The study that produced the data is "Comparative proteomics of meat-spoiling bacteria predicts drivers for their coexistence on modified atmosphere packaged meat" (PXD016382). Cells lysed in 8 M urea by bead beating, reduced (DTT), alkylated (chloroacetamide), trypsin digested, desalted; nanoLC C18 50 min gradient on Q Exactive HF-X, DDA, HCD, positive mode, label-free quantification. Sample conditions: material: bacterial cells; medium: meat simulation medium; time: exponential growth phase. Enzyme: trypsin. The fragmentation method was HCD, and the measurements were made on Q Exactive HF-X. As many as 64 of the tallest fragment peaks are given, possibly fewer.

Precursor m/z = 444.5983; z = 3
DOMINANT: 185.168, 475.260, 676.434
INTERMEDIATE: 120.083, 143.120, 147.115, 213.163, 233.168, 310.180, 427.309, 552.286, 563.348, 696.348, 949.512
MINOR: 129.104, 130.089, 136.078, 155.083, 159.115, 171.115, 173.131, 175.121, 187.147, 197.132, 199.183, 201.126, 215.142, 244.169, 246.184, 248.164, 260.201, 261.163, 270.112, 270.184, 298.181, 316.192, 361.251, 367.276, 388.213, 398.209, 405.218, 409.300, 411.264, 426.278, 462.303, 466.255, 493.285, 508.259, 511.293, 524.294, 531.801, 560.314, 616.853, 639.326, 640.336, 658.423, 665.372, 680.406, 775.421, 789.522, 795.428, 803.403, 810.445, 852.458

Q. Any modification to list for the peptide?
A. No modification to report.

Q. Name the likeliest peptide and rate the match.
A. VIGLPGDKLEYK (99%)

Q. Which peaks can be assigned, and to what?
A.
y1: 147.115
y2: 310.180
y5: 680.406
y6: 795.428
y7: 852.458
y8: 949.512
y8^2+: 475.260
y9^2+: 531.801
y10^2+: 560.314
y11^2+: 616.853
b2: 213.163
b3: 270.184
y1-H2O: 129.104
y1-NH3: 130.089
y8-H2O^2+: 466.255
a2: 185.168
IG-CO internal: 143.120
PG internal: 155.083
IG internal: 171.115
PGD internal: 270.112
PGDK internal: 398.209
PGDKL internal: 511.293
PGDKLE internal: 640.336
imm. Y: 136.078
Likely also present: VLITTLTK [z=2] - y2 248.164, y3 361.251, y5 563.348, y6 676.434, y7 789.522